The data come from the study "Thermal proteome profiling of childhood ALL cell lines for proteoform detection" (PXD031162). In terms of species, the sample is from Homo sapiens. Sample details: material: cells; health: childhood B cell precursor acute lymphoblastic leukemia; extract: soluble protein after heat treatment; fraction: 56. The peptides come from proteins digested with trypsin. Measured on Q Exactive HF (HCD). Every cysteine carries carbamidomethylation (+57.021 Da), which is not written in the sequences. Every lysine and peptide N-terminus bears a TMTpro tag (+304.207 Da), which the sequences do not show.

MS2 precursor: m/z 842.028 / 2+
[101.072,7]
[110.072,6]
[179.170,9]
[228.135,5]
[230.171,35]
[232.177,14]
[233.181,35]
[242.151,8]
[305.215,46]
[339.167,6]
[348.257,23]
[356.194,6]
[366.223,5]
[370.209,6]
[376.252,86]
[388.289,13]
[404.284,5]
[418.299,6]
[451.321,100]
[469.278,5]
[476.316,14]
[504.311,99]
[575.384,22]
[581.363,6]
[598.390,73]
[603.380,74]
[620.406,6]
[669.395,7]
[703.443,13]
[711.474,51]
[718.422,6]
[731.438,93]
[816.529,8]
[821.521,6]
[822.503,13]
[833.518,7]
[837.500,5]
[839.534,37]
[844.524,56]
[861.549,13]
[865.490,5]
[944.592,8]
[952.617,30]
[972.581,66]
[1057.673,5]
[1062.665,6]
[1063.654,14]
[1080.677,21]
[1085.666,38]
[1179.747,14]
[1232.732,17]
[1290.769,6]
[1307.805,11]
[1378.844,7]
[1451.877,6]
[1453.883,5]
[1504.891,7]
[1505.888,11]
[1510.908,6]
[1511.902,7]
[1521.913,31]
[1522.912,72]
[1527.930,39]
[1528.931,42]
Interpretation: AQVQLQLFK, probability 0.99
Formula: C66[13C]14H133N15[15N]4O19
Protein match: Structural maintenance of chromosomes protein 1A (SMC1A, Q14683)
Species: Homo sapiens
Neutral mass: 1682.041 Da
Residues the ladder does not order: none
Identified fragments: imm(Q) (101.072); int(QV) (228.135); int(QL) (242.151); intact tag (305.215); a1 (348.257); int(QVQ) (356.194); int(QLQ) (370.209); b1 (376.252); y1 (451.321); int(QVQL) (469.278); a2 (476.316); b2 (504.311); a3 (575.384); y2-17 (581.363); y2 (598.390); b3 (603.380); a4 (703.443); y3 (711.474); b4 (731.438); a5 (816.529); y4-18 (821.521); y4-17 (822.503); parent-17(2+) (833.518); y4 (839.534); b5 (844.524); a6 (944.592); y5 (952.617); b6 (972.581); a7 (1057.673); y6-17 (1063.654); y6 (1080.677); b7 (1085.666); y7 (1179.747); b8 (1232.732); y8-17 (1290.769); y8 (1307.805)